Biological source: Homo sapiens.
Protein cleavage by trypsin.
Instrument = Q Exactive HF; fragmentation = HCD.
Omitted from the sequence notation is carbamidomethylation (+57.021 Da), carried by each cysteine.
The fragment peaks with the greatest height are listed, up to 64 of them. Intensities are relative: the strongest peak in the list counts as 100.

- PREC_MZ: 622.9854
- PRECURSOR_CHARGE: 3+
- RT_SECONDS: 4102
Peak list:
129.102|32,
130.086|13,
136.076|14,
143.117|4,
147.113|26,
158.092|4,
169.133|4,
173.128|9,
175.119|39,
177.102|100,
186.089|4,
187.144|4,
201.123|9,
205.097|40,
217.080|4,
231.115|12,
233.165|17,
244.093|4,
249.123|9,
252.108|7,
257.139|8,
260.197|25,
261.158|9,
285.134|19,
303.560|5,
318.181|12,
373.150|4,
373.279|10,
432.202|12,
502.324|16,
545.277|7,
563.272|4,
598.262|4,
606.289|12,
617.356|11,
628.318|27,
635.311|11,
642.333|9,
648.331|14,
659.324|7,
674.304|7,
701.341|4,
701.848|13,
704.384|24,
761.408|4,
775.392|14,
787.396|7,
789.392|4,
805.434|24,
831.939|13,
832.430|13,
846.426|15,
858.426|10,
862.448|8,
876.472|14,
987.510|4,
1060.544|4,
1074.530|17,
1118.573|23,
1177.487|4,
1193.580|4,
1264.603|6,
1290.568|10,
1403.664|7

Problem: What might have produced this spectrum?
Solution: GFLFFHNQATSN(deam)EIIK (prob. 99%)

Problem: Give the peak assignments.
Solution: 129.102: y1-18; 130.086: y1-17; 147.113: y1; 177.102: a2; 187.144: y3^2+; 205.097: b2; 233.165: int(FL-28); 252.108: int(HN); 257.139: int(FH-28); 260.197: y2; 261.158: int(FL); 285.134: int(FH); 318.181: b3; 373.279: y3; 432.202: int(FFH); 502.324: y4; 617.356: y5; 628.318: y11^2+; 674.304: b12-18^2+; 701.848: y12^2+; 704.384: y6; 775.392: y13^2+; 805.434: y7; 831.939: y14^2+; 876.472: y8; 987.510: y9-17; 1118.573: y10

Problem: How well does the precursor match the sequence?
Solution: Theory gives m/z 622.9843; the error is then +1.7 ppm.

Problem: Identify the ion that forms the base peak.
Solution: The peak at m/z 177.102 comes from a2, that is, the first 2 residues (GF), charge 1+, minus CO.